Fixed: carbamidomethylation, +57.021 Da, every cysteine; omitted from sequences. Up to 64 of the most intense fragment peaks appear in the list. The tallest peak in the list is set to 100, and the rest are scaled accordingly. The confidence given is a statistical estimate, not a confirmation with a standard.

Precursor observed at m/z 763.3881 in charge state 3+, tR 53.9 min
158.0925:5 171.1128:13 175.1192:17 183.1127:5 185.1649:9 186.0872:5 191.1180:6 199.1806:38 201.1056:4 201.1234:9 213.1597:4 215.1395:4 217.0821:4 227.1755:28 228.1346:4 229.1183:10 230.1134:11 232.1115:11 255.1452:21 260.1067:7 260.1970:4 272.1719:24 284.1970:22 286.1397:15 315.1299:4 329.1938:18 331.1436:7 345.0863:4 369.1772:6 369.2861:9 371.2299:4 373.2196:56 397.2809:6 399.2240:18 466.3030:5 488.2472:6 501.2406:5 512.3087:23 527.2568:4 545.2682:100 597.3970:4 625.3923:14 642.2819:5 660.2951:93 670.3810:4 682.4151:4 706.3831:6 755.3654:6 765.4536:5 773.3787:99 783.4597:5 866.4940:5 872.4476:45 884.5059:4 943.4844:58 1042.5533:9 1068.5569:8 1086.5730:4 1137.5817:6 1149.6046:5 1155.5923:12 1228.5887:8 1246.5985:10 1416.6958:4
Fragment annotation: 175.12 y1 | 272.17 y2 | 373.22 y3 | 488.25 y4 | 545.27 y5 | 660.30 y6 | 773.38 y7 | 872.45 y8 | 943.48 y9 | 1042.55 y10 | 227.18 b2 | 284.20 b3 | 397.28 b4 | 512.31 b5 | 625.39 b6 | 682.42 b7 | 783.46 b8 | 884.51 b9 | 1086.57 b11 | 1246.60 b12 | 1416.70 b14 | 158.09 y1-NH3 | 255.15 y2-NH3 | 527.26 y5-H2O | 642.28 y6-H2O | 755.37 y7-H2O | 765.45 b8-H2O | 866.49 b9-H2O | 1068.56 b11-H2O | 1228.59 b12-H2O | 199.18 a2 | 369.29 a4 | 597.40 a6 | 171.11 internal IG | 185.16 internal VL-CO | 201.12 internal ID-CO | 213.16 internal VL | 217.08 internal TN(deam) | 229.12 internal ID | 232.11 internal CV-CO | 260.11 internal CV | 286.14 internal GID | 331.14 internal CVA | 399.22 internal IGID
Interpretation: IIGIDLGTTN(deam)SCVAVLDGDTPR
Probability: 95%
Could also be: -
Modified residues: deamidation on N10
Chemical formula: C96H162N26O36S
Monoisotopic mass: 2287.1366 Da
Error: +2.6 ppm
Explained intensity: 87%
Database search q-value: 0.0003
Organism: Aliivibrio salmonicida
Neutral mass: 2287.142 Da

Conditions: The sample comes from Aliivibrio salmonicida LFI1238. The sample: strain: LFI1238; medium: minimal medium with 1% beta-chitin as sole carbon source; time: mid-exponential phase. The digest was prepared with trypsin. The spectra come from Q Exactive, and fragmentation was by HCD.